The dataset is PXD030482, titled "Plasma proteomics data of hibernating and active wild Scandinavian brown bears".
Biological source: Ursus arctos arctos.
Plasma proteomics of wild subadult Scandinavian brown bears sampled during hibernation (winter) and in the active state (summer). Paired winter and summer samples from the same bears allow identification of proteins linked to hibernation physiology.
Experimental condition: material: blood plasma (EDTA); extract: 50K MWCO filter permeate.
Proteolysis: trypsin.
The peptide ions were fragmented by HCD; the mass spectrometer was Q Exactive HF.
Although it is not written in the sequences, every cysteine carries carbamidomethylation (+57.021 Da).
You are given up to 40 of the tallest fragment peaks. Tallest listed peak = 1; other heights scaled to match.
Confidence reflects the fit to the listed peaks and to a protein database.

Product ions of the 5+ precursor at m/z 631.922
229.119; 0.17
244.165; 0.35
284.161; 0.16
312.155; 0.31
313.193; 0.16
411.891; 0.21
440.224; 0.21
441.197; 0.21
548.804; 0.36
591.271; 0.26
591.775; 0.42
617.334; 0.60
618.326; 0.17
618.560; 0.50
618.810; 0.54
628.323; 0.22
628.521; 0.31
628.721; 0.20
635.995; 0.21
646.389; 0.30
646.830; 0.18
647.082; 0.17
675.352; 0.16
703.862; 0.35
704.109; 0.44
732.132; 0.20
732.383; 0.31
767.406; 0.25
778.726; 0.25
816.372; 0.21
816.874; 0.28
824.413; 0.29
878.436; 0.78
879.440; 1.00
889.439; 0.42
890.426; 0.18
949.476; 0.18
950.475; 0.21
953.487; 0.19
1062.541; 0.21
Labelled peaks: 313.193 y5++, 411.891 y9+++, 441.197 b4-H2O, 548.804 y8++, 617.334 y9++, 628.323 precursor-H2O^5, 628.521 precursor-NH3^5, 628.721 precursor-NH3^5 M+1, 635.995 y15+++, 767.406 y12++, 778.726 y19+++, 824.413 y20+++, 889.439 y14++, 953.487 y15++
Suggested sequence: ETLDLLHEEAVKEDNSVHWERPQKPR
Confidence in the match: fairly confident, 90%
Modifications: none
Theoretical neutral mass: 3154.5796 Da
Bond coverage: 8 of 25
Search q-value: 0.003
Observed mass: 3154.574 Da
Order taken from the database: E1-L6, E8-V11, E13-D14, N15-V17, W19-R21, P22-R26